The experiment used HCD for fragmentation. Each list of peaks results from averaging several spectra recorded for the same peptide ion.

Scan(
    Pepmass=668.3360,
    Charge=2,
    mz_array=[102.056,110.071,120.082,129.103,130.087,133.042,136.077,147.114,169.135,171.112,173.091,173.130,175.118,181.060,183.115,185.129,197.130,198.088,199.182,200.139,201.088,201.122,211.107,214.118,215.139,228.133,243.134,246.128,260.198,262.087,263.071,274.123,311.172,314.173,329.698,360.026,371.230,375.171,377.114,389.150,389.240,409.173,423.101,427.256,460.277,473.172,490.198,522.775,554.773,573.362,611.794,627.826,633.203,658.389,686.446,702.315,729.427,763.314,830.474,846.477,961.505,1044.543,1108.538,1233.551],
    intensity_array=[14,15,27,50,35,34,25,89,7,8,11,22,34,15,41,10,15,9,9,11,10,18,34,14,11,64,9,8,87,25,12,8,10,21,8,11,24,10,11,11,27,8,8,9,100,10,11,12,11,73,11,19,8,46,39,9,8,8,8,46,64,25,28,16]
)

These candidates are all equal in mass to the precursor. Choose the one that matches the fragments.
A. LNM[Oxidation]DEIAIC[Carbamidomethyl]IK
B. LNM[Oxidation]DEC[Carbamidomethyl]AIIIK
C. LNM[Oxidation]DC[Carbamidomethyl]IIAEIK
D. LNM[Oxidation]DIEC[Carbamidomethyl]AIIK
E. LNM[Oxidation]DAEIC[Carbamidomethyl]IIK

Best fit: C
Matching the b and y ions to the spectrum gives 10 for A, 10 for B, 15 for C, 10 for D and 10 for E.

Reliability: high
Fragment annotation: imm E = 102.056 | y1-H2O = 129.103 | y1-NH3 = 130.087 | imm C(cam) = 133.042 | y1 = 147.114 | internal AE-CO = 173.091 | internal IA = 185.129 | a2 = 200.139 | internal AE = 201.088 | b2-NH3 = 211.107 | internal EI-CO = 215.139 | b2 = 228.133 | internal EI = 243.134 | internal C[Carbamidomethyl]I-CO = 246.128 | y2 = 260.198 | internal NM[Oxidation] = 262.087 | internal M[Oxidation]D = 263.071 | internal C[Carbamidomethyl]I = 274.123 | b3-CH4SO = 311.172 | internal IAE = 314.173 | y3-H2O = 371.230 | b3 = 375.171 | internal NM[Oxidation]D = 377.114 | internal DC[Carbamidomethyl]I = 389.150 | y3 = 389.240 | internal M[Oxidation]DC[Carbamidomethyl] = 423.101 | internal IIAE = 427.256 | y4 = 460.277 | b4-NH3 = 473.172 | b4 = 490.198 | y9-CH4SO++ = 522.775 | y9++ = 554.773 | y5 = 573.362 | y10++ = 611.794 | b5-NH3 = 633.203 | y6 = 686.446 | b6 = 763.314 | y7 = 846.477 | y8 = 961.505 | y9-CH4SO = 1044.543 | y9 = 1108.538